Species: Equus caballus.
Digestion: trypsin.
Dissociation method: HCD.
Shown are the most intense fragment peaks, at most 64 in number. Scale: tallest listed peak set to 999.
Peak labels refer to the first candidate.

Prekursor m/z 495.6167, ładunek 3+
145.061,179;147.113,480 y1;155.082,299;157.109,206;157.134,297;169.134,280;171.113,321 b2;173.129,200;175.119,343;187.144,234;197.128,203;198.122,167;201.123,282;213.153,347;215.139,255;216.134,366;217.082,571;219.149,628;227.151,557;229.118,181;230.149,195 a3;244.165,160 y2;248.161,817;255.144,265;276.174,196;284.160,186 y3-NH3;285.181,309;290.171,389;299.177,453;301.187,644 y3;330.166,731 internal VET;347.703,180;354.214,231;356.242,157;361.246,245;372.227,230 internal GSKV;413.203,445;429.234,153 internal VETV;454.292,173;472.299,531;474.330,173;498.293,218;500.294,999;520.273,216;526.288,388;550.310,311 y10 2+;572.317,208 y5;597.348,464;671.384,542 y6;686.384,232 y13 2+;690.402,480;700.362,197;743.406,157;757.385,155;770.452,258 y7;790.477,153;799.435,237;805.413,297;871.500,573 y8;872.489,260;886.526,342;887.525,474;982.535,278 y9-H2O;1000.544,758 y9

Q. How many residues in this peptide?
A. The peptide has 14 residues.

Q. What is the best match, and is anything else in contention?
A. LGSKVETVVRDGPK - 90%

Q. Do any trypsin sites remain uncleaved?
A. Cleavage did not occur after K4 and R10; the total is 2.